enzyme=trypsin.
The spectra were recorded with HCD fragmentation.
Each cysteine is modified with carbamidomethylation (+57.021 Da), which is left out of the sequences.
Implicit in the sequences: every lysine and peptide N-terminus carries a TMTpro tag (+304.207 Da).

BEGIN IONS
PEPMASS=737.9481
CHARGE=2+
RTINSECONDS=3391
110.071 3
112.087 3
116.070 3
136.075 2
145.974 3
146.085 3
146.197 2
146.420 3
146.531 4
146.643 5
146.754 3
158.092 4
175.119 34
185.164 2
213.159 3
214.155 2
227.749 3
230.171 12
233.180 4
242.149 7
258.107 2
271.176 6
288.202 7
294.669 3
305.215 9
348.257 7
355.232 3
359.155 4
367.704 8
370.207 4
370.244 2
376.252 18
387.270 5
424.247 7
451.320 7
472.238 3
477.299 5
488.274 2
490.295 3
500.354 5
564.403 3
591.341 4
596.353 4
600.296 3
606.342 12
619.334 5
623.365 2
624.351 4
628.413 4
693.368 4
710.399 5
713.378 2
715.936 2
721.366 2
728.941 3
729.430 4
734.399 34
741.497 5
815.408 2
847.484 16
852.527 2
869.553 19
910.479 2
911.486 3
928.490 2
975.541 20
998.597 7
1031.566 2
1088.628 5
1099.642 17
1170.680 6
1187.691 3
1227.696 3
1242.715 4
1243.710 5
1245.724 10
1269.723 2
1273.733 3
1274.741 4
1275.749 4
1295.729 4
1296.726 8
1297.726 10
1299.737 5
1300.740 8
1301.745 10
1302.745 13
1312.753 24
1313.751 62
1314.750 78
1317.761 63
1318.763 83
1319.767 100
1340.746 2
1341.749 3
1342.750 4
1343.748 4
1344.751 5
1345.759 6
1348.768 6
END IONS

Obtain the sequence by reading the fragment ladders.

The 2+ precursor ion, m/z 737.9481, has neutral mass 1473.882 Da.

Stepping through the y ions from the C-terminus, beginning from water plus a proton (19.018):
y1 175.119: +156.101 = R
y2 288.202: +113.083 = L/I
y3 387.270: +99.068 = V
y4 500.354: +113.084 = L/I
y5 628.413: +128.059 = Q
y6 741.497: +113.084 = L/I
y7 869.553: +128.056 = Q
y8 998.597: +129.044 = E
y9 1099.642: +101.045 = T
Mass difference, last y ion to MH+: 375.25 = A with the terminal +304.21

b ions read from the N-terminal end; the starting point is a proton (1.007):
b1 376.252: +375.245 = A with the terminal +304.21
b2 477.299: +101.047 = T
b3 606.342: +129.043 = E
b4 734.399: +128.057 = Q
b5 847.484: +113.085 = L/I
b6 975.541: +128.057 = Q
b7 1088.628: +113.087 = L/I
b8 1187.691: +99.063 = V
Remainder from the last b ion to MH+ minus water: 269.19 = a gap that could be L/I + R

Match: ATEQLQIVLR, calculated mass 1473.884 Da. The steps do not tell L from I, so the letters chosen there are not shown by the ladders.

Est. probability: 99%
Fragment assignments: 112.09 = Imm-R-NH3 | 158.09 = y1-NH3+ | 175.12 = y1+ | 271.18 = y2-NH3+ | 288.20 = y2+ | 305.22 = cleaved tag | 348.26 = a1+ | 355.23 = internal LQI | 359.16 = internal TEQ | 370.21 = internal QLQ | 370.24 = y3-NH3+ | 376.25 = b1+ | 387.27 = y3+ | 472.24 = internal TEQL | 477.30 = b2+ | 500.35 = y4+ | 606.34 = b3+ | 628.41 = y5+ | 728.94 = p-H2O++ | 729.43 = p-NH3++ | 734.40 = b4+ | 741.50 = y6+ | 847.48 = b5+ | 852.53 = y7-NH3+ | 869.55 = y7+ | 975.54 = b6+ | 998.60 = y8+ | 1088.63 = b7+ | 1099.64 = y9+ | 1187.69 = b8+